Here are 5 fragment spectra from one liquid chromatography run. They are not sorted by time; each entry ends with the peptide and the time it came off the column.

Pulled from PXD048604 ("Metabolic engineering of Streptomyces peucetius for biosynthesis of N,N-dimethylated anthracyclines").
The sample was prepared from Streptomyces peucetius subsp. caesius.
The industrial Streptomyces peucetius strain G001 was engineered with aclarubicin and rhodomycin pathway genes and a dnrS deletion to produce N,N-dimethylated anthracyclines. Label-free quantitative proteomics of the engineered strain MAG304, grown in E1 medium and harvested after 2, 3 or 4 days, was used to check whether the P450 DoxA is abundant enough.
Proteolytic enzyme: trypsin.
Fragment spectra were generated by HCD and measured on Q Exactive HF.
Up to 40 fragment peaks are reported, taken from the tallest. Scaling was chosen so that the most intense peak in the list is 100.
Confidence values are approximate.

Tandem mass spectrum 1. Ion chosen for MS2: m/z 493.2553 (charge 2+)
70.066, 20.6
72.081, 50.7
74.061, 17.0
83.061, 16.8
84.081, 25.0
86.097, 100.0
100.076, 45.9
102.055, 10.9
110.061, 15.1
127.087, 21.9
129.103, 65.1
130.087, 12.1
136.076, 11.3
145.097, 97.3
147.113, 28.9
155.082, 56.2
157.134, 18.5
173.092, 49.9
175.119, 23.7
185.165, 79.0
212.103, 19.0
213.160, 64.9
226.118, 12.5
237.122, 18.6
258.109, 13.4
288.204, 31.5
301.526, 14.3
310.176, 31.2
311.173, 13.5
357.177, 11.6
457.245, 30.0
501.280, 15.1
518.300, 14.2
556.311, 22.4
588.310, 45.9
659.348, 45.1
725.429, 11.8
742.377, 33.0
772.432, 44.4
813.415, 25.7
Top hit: ATAGEVFYK
Estimated probability: 99%
Fragment assignments: 147.113 [y1]; 310.176 [y2]; 457.245 [y3]; 556.311 [y4]; 742.377 [y6]; 813.415 [y7]; 173.092 [b2]; 129.103 [y1-H2O]; 130.087 [y1-NH3]; 155.082 [b2-H2O]; 226.118 [b3-H2O]; 145.097 [a2]; 258.109 [internal AGE]; 357.177 [internal AGEV]; 72.081 [imm. V]; 74.061 [imm. T]; 84.081 [imm. K-NH3]; 102.055 [imm. E]; 136.076 [imm. Y]
Eluted at 30.6 min

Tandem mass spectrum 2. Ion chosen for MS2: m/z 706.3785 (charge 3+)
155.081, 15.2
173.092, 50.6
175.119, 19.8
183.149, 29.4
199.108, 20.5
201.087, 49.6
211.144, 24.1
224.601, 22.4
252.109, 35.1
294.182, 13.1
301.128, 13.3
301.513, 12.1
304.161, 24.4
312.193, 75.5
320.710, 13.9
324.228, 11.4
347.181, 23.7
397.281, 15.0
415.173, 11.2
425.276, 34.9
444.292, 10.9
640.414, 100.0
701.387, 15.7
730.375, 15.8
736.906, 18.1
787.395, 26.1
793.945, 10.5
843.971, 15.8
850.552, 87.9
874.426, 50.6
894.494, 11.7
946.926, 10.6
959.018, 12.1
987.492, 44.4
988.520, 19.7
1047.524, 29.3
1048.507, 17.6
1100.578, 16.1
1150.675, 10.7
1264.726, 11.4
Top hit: AEETTLAHNYHPLPVVVAR
Estimated probability: 99%
Fragment assignments: 175.119 [y1]; 444.292 [y4]; 640.414 [y6]; 320.710 [y6++]; 850.552 [y8]; 1150.675 [y10]; 1264.726 [y11]; 701.387 [y12++]; 736.906 [y13++]; 843.971 [y15++]; 894.494 [y16++]; 959.018 [y17++]; 201.087 [b2]; 312.193 [y6-NH3++]; 173.092 [a2]; 183.149 [internal PL-CO]; 211.144 [internal PL]; 252.109 [internal HN]; 301.128 [internal YH]; 415.173 [internal HNY]
Further peaks fit a co-eluting peptide: TPLIISGPADQATK (2+, m/z 706.39): 199.108 [b2]; 425.276 [b4]; 730.375 [y7]; 787.395 [y8]; 874.426 [y9]
Eluted at 39.6 min

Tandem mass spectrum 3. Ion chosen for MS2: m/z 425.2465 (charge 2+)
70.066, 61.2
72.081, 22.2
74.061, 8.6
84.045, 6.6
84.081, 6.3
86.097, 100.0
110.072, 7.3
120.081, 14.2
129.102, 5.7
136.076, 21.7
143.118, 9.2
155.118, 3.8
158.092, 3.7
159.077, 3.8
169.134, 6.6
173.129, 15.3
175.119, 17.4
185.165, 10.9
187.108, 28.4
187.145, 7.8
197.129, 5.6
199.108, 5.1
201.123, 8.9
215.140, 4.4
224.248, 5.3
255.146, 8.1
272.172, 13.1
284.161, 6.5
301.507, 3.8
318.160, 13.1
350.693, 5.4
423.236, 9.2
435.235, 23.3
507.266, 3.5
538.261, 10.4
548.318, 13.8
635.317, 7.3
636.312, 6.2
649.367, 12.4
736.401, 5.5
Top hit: LSTLYPR
Estimated probability: 99%
Fragment assignments: 175.119 [y1]; 272.172 [y2]; 435.235 [y3]; 548.318 [y4]; 649.367 [y5]; 736.401 [y6]; 201.123 [b2]; 158.092 [y1-NH3]; 255.146 [y2-NH3]; 284.161 [b3-H2O]; 173.129 [a2]; 187.145 [internal TL-CO]; 197.129 [internal TL-H2O]; 215.140 [internal TL]; 70.066 [imm. P]; 74.061 [imm. T]; 86.097 [imm. L/I]; 136.076 [imm. Y]
Eluted at 31.5 min

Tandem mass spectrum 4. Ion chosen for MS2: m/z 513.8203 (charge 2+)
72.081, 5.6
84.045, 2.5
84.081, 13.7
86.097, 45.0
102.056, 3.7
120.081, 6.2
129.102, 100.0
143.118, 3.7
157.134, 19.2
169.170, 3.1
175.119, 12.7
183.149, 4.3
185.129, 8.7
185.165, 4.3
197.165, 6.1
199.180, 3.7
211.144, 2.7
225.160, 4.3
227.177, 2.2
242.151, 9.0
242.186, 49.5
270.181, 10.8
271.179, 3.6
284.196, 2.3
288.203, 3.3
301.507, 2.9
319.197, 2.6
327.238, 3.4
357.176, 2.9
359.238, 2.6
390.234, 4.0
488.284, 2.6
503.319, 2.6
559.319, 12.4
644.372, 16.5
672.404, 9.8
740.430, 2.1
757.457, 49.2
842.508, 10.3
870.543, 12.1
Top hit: ALGLLAEALR
Estimated probability: 99%
Fragment assignments: 175.119 [y1]; 288.203 [y2]; 359.238 [y3]; 488.284 [y4]; 559.319 [y5]; 672.404 [y6]; 842.508 [y8]; 185.129 [b2]; 242.151 [b3]; 271.179 [y2-NH3]; 157.134 [a2]; 284.196 [internal LGL]; 84.045 [imm. E-H2O]; 86.097 [imm. L/I]; 102.056 [imm. E]
Eluted at 56.8 min

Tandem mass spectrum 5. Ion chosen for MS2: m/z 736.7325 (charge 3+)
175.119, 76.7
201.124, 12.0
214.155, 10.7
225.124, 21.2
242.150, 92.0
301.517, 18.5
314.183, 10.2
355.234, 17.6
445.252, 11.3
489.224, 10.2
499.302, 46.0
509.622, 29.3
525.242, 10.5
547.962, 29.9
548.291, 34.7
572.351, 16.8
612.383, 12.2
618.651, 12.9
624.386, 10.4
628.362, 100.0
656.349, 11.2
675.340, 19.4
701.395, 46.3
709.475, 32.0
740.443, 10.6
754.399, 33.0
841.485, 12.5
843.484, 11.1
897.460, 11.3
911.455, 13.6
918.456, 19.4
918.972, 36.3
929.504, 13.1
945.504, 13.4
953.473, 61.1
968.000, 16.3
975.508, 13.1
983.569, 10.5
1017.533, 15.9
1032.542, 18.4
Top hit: LQLPDDRDGLRLDEGQIVR
Estimated probability: 99%
Fragment assignments: 175.119 [y1]; 572.351 [y5]; 701.395 [y6]; 929.504 [y8]; 628.362 [y11++]; 618.651 [y16+++]; 656.349 [y17+++]; 242.150 [b2]; 355.234 [b3]; 953.473 [b8]; 754.399 [b13++]; 911.455 [b16++]; 968.000 [b17++]; 1017.533 [b18++]; 918.972 [y16-NH3++]; 975.508 [y17-NH3++]; 225.124 [b2-NH3]; 214.155 [a2]
Eluted at 45.9 min